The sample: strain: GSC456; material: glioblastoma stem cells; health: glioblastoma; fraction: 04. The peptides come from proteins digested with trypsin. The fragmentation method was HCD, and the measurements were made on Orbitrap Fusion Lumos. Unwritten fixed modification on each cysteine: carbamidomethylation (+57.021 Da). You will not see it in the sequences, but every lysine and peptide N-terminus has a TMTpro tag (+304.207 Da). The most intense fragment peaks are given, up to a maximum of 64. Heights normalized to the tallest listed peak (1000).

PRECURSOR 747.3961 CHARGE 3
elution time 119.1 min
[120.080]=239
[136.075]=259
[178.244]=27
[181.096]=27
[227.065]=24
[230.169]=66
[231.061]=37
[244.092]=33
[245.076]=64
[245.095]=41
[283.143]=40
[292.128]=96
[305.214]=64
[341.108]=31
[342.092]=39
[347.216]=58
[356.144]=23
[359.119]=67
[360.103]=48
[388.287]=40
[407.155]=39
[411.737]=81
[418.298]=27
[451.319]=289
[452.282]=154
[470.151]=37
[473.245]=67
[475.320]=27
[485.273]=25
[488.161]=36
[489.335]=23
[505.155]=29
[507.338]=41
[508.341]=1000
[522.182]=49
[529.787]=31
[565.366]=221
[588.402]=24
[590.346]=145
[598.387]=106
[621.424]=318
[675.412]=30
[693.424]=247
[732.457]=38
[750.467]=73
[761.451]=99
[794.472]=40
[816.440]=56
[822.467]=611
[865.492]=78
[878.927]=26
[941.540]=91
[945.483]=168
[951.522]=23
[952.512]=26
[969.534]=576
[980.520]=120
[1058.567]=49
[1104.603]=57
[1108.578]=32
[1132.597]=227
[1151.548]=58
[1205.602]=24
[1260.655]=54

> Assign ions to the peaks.
ion	m/z
y1	451.319
y2	508.341
y3	621.424
y4	750.467
y5	865.492
y6	980.520
y7	1108.578
b1	452.282
b2	565.366
b3	693.424
b4	822.467
b5	969.534
b6	1132.597
b7	1260.655
y4-H2O	732.457
b3-H2O	675.412
b5-H2O	951.522
b5-NH3	952.512
a4	794.472
a5	941.540
a6	1104.603
internal DE-H2O	227.065
internal DD	231.061
internal QD	244.092
internal DE	245.076
internal YQ	292.128
internal DDE-H2O	342.092
internal QDD	359.119
internal DDE	360.103
internal YQD	407.155
internal QDDE	488.161
internal YQDD	522.182
imm(F)	120.080
imm(Y)	136.075
cleaved tag	305.214

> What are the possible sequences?
FLQEFYQDDELGK, 99%
Probable second peptide in the scan: LGDPEELM[Oxidation]FQYFK/3 at m/z 747.73, with b2 475.320, b3 590.346, y2 598.387, y3 761.451, b5 816.440, b6 945.483, b7 1058.567, b8 1205.602